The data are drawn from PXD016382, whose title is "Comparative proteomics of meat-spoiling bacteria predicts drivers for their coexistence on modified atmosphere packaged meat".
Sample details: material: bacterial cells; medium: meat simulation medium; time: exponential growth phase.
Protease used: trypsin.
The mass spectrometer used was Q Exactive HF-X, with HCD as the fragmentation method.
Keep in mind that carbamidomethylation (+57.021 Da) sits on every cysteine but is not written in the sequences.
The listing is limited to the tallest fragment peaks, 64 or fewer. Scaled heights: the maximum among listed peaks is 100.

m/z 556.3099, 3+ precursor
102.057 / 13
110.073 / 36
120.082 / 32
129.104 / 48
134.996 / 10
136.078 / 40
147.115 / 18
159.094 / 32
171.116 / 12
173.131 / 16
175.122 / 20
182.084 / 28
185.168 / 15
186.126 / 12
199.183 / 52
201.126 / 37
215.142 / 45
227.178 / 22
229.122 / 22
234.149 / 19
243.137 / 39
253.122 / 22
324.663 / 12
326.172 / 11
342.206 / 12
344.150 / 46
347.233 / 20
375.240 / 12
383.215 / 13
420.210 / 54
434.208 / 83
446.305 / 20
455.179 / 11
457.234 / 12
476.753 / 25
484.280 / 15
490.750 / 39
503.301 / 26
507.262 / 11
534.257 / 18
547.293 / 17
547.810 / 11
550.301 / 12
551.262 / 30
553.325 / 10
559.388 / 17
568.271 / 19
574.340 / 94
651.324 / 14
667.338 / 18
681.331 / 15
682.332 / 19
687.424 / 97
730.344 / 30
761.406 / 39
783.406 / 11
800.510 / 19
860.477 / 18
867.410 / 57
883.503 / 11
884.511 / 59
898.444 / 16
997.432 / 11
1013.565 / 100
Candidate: TDERLDHLLAQSLR
Probability: 0.99
Other possibilities: none in contention
Modifications: none | Bonds covered: 8 of 13 | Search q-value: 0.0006 | Measured neutral mass: 1665.908 Da | Order not shown by the fragments: T1-D2, E3-D6, S12-L13
Ions assigned:
102.057: immonium E
110.073: immonium H
175.122: y1+
375.240: y3+
434.208: b7++
484.280: y12+++
490.750: b8++
503.301: y4+
547.293: b9++
550.301: prec-H2O+++
574.340: y5+
687.424: y6+
730.344: b6+
800.510: y7+
867.410: b7+